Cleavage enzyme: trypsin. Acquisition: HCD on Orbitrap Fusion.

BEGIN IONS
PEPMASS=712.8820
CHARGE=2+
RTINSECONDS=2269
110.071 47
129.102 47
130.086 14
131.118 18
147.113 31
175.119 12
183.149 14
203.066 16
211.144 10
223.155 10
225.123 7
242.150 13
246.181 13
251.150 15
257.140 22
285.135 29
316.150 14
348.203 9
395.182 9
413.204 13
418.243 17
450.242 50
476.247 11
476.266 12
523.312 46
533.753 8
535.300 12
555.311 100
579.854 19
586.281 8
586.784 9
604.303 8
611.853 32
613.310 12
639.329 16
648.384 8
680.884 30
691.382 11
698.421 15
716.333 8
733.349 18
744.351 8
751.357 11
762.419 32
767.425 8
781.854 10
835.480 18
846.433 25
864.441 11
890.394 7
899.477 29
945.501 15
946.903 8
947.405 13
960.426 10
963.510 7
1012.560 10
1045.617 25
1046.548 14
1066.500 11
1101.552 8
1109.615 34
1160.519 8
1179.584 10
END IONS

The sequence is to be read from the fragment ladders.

With a charge of 2+, the precursor at m/z 712.8820 amounts to 1423.749 Da as a neutral molecule.

Take water plus a proton (19.018) as the start and read the y series from the C-terminus:
y1 147.113: +128.095 = K
y2 246.181: +99.068 = V
y(n) 691.382: +445.201 = a stretch that the mass alone does not identify
y(n) 762.419: +71.037 = A
y(n) 899.477: +137.058 = H
y(n) 1012.560: +113.083 = L/I
y(n) 1109.615: +97.055 = P
Delta (MH+ - last y): 315.14 = a gap (could be E + W, in either order)

b ladder, starting at 1.007 for a proton, read from the N-terminus:
b2 203.066: +202.059 = a gap (could be A + M, or D + S, in either order)
b3 316.150: +113.084 = L/I
b4 413.204: +97.054 = P
b(n) 1066.500: +653.296 = a stretch that the mass alone does not identify
b(n) 1179.584: +113.084 = L/I
What remains between the final b ion and the whole peptide (MH+, less water)? 227.16 = a gap (could be K + V, in either order)

From b 1066.500, y 691.382 and the neutral mass: 332.12 = a stretch that the mass alone does not identify

Result: {202.059}LPLHA{332.12}LVK, incomplete where a mass is shown. L = Leu or Ile.

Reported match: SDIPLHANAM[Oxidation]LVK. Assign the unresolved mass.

Gap 202.059 -> SD (202.059)
Gap 332.12 -> NAM[Oxidation] (332.115)
Peptide mass: 1423.749 Da (calculated).

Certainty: 0.99
Interpreted peaks: 555.31 (y10(2+)), 450.24 (y8(2+)), 129.10 (y1-H2O), 110.07 (immonium H), 523.31 (y10-CH4SO(2+)), 1109.62 (y10), 611.85 (y11(2+)), 762.42 (y7), 147.11 (y1), 680.88 (prec-CH4SO(2+)), 899.48 (y8), 1045.62 (y10-CH4SO), 579.85 (y11-CH4SO(2+)), 835.48 (y8-CH4SO), 418.24 (y8-CH4SO(2+)), 203.07 (b2), 251.15 (LH internal), 698.42 (y7-CH4SO), 130.09 (y1-NH3), 183.15 (IP-CO internal), 316.15 (b3), 413.20 (b4), 246.18 (y2), 1066.50 (b10), 691.38 (y6), 211.14 (IP internal), 1012.56 (y9), 223.16 (LH-CO internal), 1179.58 (b11), 348.20 (PLH internal), 533.75 (b10(2+))
Probable co-eluting peptide: LQDSESDEEGNYKYGMIR/3 at m/z 711.98, with 175.12 (y1), 242.15 (b2), 476.27 (y4), 639.33 (y5), 767.43 (y6), 1101.55 (y9)